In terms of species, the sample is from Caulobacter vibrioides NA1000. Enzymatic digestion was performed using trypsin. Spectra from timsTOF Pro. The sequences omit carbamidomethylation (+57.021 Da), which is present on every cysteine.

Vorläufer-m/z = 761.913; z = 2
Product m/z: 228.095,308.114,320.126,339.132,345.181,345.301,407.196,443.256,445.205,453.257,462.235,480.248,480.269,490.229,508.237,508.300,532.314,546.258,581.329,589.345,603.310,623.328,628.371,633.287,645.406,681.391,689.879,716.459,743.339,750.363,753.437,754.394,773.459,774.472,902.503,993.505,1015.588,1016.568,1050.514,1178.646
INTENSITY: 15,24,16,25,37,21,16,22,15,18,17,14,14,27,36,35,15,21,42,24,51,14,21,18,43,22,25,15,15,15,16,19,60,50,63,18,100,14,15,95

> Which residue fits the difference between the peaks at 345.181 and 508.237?
The gap equals 163.056 and corresponds to tyrosine (Y), which has a residue mass of 163.063.

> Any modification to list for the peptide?
No, there is none to report.

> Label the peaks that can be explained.
y4: 532.314
y5: 645.406
y7: 773.459
y8: 902.503
y9: 1015.588
y9++: 508.300
y10: 1178.646
y12++: 689.879
b4: 345.181
b5: 508.237
b7: 750.363
y5-NH3: 628.371
b3-H2O: 228.095
b5-H2O: 490.229
b6-H2O: 603.310

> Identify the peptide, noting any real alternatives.
GSTVYIEGALQTRK - very strong

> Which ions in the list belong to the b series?
b4, b5 and b7.